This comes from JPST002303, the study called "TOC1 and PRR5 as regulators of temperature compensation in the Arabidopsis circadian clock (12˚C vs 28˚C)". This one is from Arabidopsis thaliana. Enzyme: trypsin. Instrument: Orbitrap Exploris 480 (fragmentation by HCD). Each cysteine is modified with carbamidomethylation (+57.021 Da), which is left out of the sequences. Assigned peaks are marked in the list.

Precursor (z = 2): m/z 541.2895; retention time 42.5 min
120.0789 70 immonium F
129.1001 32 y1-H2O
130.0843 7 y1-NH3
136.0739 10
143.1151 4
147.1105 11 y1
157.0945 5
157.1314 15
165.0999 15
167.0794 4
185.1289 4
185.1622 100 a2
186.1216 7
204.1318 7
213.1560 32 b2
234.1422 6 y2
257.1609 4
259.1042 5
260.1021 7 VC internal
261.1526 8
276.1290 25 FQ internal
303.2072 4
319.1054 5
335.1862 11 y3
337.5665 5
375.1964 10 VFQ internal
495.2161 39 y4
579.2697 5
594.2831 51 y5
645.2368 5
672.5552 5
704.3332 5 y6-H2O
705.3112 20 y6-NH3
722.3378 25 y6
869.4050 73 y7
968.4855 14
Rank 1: LVFQVCTSK (very strong, 99%)
Mass error: +0.6 ppm
Intensity explained: 80%
Backbone bonds with an ion: 7 of 8
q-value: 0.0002
Stretches of unproven order: L1-V2